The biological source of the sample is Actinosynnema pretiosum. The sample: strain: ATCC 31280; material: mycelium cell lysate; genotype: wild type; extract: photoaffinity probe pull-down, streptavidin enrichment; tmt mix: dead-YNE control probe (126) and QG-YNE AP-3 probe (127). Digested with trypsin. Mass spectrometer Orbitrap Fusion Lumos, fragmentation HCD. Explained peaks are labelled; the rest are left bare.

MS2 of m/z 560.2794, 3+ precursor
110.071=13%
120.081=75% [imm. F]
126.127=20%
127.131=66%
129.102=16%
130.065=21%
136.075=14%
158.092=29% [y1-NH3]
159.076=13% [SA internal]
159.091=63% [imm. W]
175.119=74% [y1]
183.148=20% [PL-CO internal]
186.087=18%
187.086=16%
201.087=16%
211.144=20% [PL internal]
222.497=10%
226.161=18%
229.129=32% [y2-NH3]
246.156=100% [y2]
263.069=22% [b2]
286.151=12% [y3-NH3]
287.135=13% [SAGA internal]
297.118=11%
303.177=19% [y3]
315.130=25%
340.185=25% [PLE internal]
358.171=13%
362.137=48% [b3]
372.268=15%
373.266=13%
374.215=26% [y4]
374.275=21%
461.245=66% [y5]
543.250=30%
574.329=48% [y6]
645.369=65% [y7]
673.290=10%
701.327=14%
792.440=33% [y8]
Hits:
  M[+15.9949]DVPLEWFALSAGAR (99%)
PTMs: oxidation on M1
Calculated monoisotopic mass: 1677.8185 Da
Matched intensity: 68%
Backbone bonds with an ion: 10 of 14
From protein: biotin carboxylase (KCV87_34620, A0AA45R489)
Observed mass: 1677.816 Da